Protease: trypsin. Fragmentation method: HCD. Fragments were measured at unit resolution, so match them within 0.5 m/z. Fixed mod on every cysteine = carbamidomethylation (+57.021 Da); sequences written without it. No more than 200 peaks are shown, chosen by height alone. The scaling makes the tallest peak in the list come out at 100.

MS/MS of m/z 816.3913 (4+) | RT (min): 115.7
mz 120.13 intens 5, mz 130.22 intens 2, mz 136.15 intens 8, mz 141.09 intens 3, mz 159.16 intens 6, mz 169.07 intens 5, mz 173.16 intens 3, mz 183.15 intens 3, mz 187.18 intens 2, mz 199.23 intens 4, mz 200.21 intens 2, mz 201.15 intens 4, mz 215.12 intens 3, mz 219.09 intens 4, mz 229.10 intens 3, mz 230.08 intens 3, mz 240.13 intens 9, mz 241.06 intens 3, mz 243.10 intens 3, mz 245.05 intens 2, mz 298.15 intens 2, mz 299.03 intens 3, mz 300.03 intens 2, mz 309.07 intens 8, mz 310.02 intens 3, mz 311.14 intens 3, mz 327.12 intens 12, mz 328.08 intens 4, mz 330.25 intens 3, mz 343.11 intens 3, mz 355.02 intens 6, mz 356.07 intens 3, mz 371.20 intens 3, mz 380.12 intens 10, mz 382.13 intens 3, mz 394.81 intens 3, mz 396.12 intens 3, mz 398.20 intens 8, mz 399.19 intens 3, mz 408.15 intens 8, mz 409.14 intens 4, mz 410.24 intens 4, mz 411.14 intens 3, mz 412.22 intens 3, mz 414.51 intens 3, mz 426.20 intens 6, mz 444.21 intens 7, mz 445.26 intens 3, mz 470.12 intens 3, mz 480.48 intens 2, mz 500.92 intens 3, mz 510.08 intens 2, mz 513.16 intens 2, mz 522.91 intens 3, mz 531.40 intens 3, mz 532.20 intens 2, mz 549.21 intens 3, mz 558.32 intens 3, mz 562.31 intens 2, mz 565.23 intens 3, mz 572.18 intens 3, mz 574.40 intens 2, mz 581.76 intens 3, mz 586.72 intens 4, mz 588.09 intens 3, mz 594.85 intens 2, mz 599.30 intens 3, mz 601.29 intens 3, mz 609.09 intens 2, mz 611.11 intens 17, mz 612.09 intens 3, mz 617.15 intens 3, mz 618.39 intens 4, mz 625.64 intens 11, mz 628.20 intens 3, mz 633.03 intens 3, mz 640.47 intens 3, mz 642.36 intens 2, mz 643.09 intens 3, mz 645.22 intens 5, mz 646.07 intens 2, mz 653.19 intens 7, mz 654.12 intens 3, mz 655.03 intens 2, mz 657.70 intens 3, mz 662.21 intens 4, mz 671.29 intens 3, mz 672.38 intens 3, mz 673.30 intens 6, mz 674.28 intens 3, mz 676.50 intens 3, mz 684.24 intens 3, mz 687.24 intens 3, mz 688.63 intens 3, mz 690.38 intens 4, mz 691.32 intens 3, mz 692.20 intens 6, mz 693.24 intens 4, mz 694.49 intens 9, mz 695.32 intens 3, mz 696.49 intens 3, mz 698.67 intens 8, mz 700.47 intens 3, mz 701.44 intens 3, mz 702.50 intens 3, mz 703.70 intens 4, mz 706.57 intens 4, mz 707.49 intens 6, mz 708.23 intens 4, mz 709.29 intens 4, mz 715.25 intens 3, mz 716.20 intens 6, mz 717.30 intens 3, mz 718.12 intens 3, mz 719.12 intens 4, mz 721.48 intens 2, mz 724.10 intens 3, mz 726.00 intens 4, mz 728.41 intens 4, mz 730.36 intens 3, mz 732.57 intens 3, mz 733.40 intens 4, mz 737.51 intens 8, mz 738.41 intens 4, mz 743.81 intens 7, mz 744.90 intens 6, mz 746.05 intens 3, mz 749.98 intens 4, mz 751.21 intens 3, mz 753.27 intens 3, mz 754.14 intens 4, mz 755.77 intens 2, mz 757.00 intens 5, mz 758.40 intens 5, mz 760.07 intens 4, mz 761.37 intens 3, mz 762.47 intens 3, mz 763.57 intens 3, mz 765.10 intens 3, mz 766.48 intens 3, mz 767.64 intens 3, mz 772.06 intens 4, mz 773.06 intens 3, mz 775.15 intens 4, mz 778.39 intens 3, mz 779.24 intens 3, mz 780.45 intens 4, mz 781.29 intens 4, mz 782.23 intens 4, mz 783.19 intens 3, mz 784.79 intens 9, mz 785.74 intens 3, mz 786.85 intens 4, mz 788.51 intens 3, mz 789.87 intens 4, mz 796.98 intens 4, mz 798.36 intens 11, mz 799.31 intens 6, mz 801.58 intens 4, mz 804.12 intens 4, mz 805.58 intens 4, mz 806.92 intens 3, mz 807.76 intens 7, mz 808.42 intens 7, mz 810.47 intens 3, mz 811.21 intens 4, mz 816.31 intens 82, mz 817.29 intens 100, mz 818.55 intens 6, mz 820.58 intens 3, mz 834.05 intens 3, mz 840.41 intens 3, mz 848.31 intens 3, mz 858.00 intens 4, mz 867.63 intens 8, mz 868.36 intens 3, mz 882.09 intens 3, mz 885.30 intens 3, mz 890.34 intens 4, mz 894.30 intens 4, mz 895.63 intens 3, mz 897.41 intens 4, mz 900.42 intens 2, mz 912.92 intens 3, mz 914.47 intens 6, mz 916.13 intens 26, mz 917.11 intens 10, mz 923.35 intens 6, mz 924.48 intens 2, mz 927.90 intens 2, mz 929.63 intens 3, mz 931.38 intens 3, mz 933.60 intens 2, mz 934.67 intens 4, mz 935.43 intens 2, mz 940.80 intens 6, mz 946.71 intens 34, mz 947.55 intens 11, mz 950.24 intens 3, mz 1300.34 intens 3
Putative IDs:
  [Gln->pyro-Glu]-QQSVPAASSYDSPMPPSMEDRAPLPPVPAEK (0.99)
Mods: cyclisation to pyroglutamate on the N-terminus | Chemical formula: C142H220N36O48S2 | Theoretical neutral mass: 3261.5322 Da | Precursor mass error: +1.2 ppm | Matched intensity: 16% | Bonds covered: 8 of 30
Marked peaks: imm Y (136.15), b2 (240.13), b3-H2O (309.07), b3 (327.12), b4-H2O (408.15), b4 (426.20), y4 (444.21), y17+++ (611.11), y7 (737.51), y7 isotope (738.41), y16++ (867.63), y17++ (916.13), y9-H2O (929.63), y27+++ (946.71), y9 (947.55)